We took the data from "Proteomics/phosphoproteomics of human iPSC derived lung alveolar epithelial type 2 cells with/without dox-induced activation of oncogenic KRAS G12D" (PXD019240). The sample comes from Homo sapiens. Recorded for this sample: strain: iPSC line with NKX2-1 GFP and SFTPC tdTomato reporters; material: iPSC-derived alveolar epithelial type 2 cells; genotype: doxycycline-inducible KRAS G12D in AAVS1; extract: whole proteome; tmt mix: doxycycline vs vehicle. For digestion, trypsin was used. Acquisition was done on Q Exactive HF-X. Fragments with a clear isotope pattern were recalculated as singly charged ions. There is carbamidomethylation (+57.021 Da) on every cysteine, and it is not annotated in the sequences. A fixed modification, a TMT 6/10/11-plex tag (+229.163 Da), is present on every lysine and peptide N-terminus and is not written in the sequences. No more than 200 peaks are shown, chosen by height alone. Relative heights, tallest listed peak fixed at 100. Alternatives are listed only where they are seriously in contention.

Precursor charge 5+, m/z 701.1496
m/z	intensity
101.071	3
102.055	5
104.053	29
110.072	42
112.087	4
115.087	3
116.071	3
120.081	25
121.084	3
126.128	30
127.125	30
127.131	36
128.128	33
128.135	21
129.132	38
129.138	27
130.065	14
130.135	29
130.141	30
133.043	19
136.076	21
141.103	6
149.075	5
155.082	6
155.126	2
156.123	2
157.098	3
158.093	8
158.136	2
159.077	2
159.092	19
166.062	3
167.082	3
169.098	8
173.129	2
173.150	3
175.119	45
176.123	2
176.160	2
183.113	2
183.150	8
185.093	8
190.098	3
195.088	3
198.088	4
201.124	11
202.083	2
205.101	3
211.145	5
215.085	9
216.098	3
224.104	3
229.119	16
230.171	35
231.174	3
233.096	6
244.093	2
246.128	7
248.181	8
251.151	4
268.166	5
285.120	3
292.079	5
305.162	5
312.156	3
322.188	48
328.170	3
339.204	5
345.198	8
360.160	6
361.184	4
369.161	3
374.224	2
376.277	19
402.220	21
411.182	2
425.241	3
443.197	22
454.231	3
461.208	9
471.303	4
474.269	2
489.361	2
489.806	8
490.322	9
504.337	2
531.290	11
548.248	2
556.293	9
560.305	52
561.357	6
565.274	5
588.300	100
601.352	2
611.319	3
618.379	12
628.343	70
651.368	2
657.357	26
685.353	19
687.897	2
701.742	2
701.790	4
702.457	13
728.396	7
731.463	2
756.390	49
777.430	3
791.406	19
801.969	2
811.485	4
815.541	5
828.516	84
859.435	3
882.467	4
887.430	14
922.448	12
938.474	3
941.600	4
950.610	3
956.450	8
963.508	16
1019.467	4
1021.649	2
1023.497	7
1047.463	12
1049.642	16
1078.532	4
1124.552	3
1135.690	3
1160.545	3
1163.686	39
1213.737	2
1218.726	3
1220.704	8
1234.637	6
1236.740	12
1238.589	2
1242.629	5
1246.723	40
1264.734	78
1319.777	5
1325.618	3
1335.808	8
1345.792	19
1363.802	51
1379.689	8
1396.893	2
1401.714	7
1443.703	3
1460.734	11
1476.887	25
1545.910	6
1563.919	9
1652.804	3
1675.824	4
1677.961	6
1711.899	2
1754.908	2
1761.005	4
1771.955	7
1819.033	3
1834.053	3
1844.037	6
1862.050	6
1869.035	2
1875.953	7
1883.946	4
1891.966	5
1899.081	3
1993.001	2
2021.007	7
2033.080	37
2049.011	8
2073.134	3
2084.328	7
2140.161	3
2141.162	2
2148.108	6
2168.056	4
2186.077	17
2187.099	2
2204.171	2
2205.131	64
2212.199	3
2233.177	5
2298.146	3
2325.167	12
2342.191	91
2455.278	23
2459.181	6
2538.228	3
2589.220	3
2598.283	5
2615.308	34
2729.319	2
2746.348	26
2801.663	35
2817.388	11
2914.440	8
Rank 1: DGWPAMCIHGDKSQPERDWVLNEFR
Assignment confidence: high
Formula: C149[13C]8H235N41[15N]2O44S2
Precursor mass error: -0.2 ppm
Share of listed intensity explained: 54%
Backbone bonds with an ion: 20 of 24
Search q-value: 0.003
Source protein: Probable ATP-dependent RNA helicase DDX17 (DDX17, Q92841)
Organism: Homo sapiens
Observed mass: 3500.712 Da
Peaks accounted for: 175.119 = y1 | 322.188 = y2 | 565.274 = y4 | 777.430 = y6 | 963.508 = y7 | 1078.532 = y8 | 1234.637 = y9 | 1460.734 = y11 | 1675.824 = y13 | 2033.080 = y14 | 2148.108 = y15 | 2205.131 = y16 | 2342.191 = y17 | 2455.278 = y18 | 2615.308 = y19 | 2746.348 = y20 | 2817.388 = y21 | 2914.440 = y22 | 345.198 = b1 | 402.220 = b2 | 588.300 = b3 | 685.353 = b4 | 756.390 = b5 | 887.430 = b6 | 1047.463 = b7 | 1160.545 = b8 | 158.093 = y1-NH3 | 305.162 = y2-NH3 | 548.248 = y4-NH3 | 1443.703 = y11-NH3 | 2325.167 = y17-NH3 | 2598.283 = y19-NH3 | 2729.319 = y20-NH3 | 374.224 = a2 | 560.305 = a3 | 657.357 = a4 | 728.396 = a5 | 859.435 = a6 | 1019.467 = a7 | 141.103 = internal PA-CO | 169.098 = internal PA | 195.088 = internal HG | 198.088 = internal SQ-H2O | 216.098 = internal SQ | 244.093 = internal NE | 251.151 = internal IH | 292.079 = internal MC | 411.182 = internal CIH | 101.071 = imm Q | 102.055 = imm E | 104.053 = imm M | 110.072 = imm H | 112.087 = imm R-NH3 | 120.081 = imm F | 133.043 = imm C(cam) | 159.092 = imm W | 230.171 = whole tag | 126.128 = reporter ion | 127.125 = reporter ion | 127.131 = reporter ion | 128.128 = reporter ion | 128.135 = reporter ion | 129.132 = reporter ion | 129.138 = reporter ion | 130.135 = reporter ion | 130.141 = reporter ion | 121.084 = imm F M+1 | 176.123 = y1 M+1 | 231.174 = whole tag M+1